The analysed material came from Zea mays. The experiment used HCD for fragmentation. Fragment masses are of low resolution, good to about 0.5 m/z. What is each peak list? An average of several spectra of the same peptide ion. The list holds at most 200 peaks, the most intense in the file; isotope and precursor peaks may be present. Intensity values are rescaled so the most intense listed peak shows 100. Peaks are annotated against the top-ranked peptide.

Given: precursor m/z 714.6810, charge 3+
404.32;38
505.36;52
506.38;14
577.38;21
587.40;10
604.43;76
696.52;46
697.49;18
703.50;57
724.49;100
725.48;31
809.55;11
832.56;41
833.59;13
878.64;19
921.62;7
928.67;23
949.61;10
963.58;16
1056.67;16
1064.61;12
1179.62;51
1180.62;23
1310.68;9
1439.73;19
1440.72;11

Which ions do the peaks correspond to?
y4: 404.32
y5: 505.36
y6: 604.43
y7: 703.50
y8: 832.56
y9: 963.58
b5: 577.38
b6: 724.49
b8: 878.64
b9: 949.61
b10: 1064.61
b11: 1179.62
b12: 1310.68
b13: 1439.73
y6-NH3: 587.40
a9: 921.62
y5 M+1: 506.38
b6 M+1: 725.48
y8 M+1: 833.59
b11 M+1: 1180.62
b13 M+1: 1440.72

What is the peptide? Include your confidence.
RYVTGFPGADDMEVVTGTAR
Certainty: 0.99